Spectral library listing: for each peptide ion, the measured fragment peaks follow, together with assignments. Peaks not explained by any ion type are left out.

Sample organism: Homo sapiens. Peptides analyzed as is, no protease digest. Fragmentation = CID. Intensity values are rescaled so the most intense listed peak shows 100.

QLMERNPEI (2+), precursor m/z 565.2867
224.140 15% b(2)-H2O
358.198 34% y(3)
426.706 17% b(7)-NH3^2+
484.223 13% b(4)-H2O
490.735 100% b(8)-H2O^2+
497.244 14% int(ERNP)
499.737 82% b(8)^2+
628.342 31% y(5)
641.303 13% b(5)-NH3
755.351 80% b(6)-NH3
757.390 25% y(6)
772.376 18% b(6)
888.425 77% y(7)
981.449 45% b(8)-NH3
Confidence: firm

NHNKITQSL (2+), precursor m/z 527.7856
235.082 49% b(2)-NH3
252.109 72% b(2)
329.180 22% y(3)-H2O
410.208 54% b(7)-NH3^2+
418.722 29% b(7)^2+
453.233 24% b(8)-H2O^2+
453.726 36% b(8)-NH3^2+
462.240 42% b(8)^2+
470.763 37% y(8)^2+
589.320 30% b(5)-H2O
607.330 25% b(5)
689.419 32% y(6)
803.461 100% y(7)
836.435 31% b(7)
Confidence: firm

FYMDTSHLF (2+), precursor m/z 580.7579
283.144 43% a(2)
311.139 27% b(2)
416.229 3% y(3)
442.180 4% b(3)
498.218 4% b(8)^2+
503.262 6% y(4)
557.207 5% b(4)
604.310 8% y(5)
658.254 3% b(5)
701.326 2% y(6)-H2O
719.336 28% y(6)
832.367 9% y(7)-H2O
850.377 100% y(7)
882.346 6% b(7)
995.430 11% b(8)
1013.445 5% y(8)
Confidence: firm

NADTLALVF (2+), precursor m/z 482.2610
166.086 28% y(1)
213.160 2% int(LV)
265.154 15% y(2)
378.238 13% y(3)
449.275 4% y(4)
515.245 5% b(5)
569.256 2% b(6)-NH3
586.283 18% b(6)
681.358 2% b(7)-H2O
682.340 4% b(7)-NH3
699.367 26% b(7)
780.424 4% b(8)-H2O
781.410 6% b(8)-NH3
798.435 100% b(8)
Confidence: firm